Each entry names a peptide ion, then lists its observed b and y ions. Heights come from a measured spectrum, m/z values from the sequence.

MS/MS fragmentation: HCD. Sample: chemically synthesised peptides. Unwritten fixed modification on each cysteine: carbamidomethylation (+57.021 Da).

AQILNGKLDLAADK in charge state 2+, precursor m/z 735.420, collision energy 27
(147.113 50) = y1
(200.103 100) = b2
(262.140 32) = y2
(313.187 86) = b3
(333.177 16) = y3
(404.214 11) = y4
(426.271 14) = b4
(517.298 33) = y5
(579.330 49) = y11^2
(635.872 54) = y12^2
(699.901 13) = y13^2
(930.525 52) = y9
(1044.568 80) = y10
(1157.652 76) = y11
(1270.737 42) = y12

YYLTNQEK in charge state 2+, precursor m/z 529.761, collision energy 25
(147.113 1) = y1
(276.155 1) = y2
(327.134 40) = b2
(366.698 2) = y6^2
(404.214 1) = y3
(440.218 4) = b3
(448.230 3) = y7^2
(518.257 6) = y4
(541.266 1) = b4
(619.305 35) = y5
(732.389 100) = y6
(783.367 2) = b6
(895.452 17) = y7
(912.410 1) = b7

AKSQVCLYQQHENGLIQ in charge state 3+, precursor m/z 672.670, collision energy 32
(147.076 100) = y1
(200.139 8) = b2
(260.160 23) = y2
(514.298 6) = b5
(673.352 39) = y6
(674.329 2) = b6
(736.851 8) = b12^2
(787.413 6) = b7
(793.873 7) = b13^2
(822.383 39) = b14^2
(865.420 37) = y14^2
(878.925 33) = b15^2
(935.467 9) = b16^2
(950.476 2) = b8
(1343.652 2) = b11

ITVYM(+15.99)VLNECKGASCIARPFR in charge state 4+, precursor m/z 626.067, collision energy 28
(175.119 3) = y1
(215.139 31) = b2
(314.207 2) = b3
(419.240 2) = y3
(474.908 5) = y12^3
(517.922 3) = y13^3
(555.936 12) = y14^3
(567.795 12) = y10^2
(593.631 10) = y15^3
(626.654 65) = y16^3
(631.843 3) = y11^2
(675.666 53) = y17^3
(711.858 6) = y12^2
(723.375 3) = b6
(730.020 100) = y18^3
(748.368 5) = b13^2
(763.043 72) = y19^3
(776.383 16) = b20^3
(796.726 41) = y20^3
(833.401 14) = y14^2
(889.943 16) = y15^2
(939.477 11) = y16^2
(1006.525 3) = y8
(1012.995 4) = y17^2
(1094.527 3) = y18^2

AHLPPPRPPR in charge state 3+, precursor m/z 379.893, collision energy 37
(175.119 20) = y1
(209.103 100) = b2
(263.166 2) = y4^2
(272.172 3) = y2
(311.693 12) = y5^2
(322.187 13) = b3
(360.219 80) = y6^2
(369.224 25) = y3
(408.746 98) = y7^2
(419.240 1) = b4
(465.288 17) = y8^2
(525.326 2) = y4
(622.378 19) = y5
(719.431 33) = y6
(816.484 5) = y7

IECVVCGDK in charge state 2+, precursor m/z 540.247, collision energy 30
(147.113 18) = y1
(243.134 49) = b2
(319.161 12) = y3
(403.165 13) = b3
(419.183 17) = y7^2
(479.192 32) = y4
(483.705 3) = y8^2
(502.233 3) = b4
(578.260 41) = y5
(601.301 2) = b5
(677.329 30) = y6
(837.359 100) = y7
(966.402 41) = y8